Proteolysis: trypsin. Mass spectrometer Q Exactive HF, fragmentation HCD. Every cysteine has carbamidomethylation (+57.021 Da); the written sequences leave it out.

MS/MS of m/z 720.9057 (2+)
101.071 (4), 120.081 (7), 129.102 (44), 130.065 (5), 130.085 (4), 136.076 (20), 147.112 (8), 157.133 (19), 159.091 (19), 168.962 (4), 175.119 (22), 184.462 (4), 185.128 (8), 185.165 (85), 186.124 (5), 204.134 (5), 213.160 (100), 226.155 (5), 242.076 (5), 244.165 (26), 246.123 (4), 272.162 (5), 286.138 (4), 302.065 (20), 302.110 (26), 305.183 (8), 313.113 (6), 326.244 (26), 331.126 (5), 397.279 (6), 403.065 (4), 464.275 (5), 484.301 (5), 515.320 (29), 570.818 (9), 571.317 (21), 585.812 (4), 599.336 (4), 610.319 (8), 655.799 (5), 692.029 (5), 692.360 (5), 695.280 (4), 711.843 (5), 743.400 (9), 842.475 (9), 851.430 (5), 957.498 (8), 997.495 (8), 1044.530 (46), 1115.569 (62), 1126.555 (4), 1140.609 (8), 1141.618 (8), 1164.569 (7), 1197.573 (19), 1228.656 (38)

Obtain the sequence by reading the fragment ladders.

Precursor m/z = 720.9057, charge = 2+, neutral mass = 1439.797 Da.

y ladder, read from the C-terminal end, beginning with water plus a proton (19.018):
y1 147.112: +128.094 = K
y2 204.134: +57.022 = G
y3 305.183: +101.049 = T
y5 515.320: +210.137 = a gap consistent with L/I + P
y7 743.400: +228.080 = a gap consistent with M + P, or N + N
y8 842.475: +99.075 = V
y9 957.498: +115.023 = D
y10 1044.530: +87.032 = S
y11 1115.569: +71.039 = A
y12 1228.656: +113.087 = L/I
Taking the last y ion from MH+ leaves 212.15 = a gap consistent with L/I + V

b series, N-terminal residue first, counted from a proton (1.007):
b2 213.160: +212.153 = a gap consistent with L/I + V
b3 326.244: +113.084 = L/I
b4 397.279: +71.035 = A
b6 599.336: +202.057 = a gap consistent with D + S

Putting the steps together: <gap 212.153>LASDV<gap 228.080><gap 210.137>TGK. This is not a full sequence. Each L may be isoleucine.

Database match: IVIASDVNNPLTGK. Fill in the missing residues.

IV accounts for the 212.153 gap (calc. 212.152).
NN accounts for the 228.080 gap (calc. 228.086).
PL accounts for the 210.137 gap (calc. 210.137).
The whole peptide comes to 1439.798 Da, against 1439.797 measured.

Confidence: near certain, 99%
Annotated peaks: 213.160 (b2), 185.165 (a2), 1115.569 (y11), 1044.530 (y10), 129.102 (y1-H2O), 1228.656 (y12), 515.320 (y5), 326.244 (b3), 157.133 (int(IA-CO)), 743.400 (y7), 842.475 (y8), 185.128 (int(IA)), 147.112 (y1), 305.183 (y3), 957.498 (y9), 397.279 (b4), 204.134 (y2), 272.162 (int(IAS)), 186.124 (y2-H2O), 599.336 (b6), 130.085 (y1-NH3)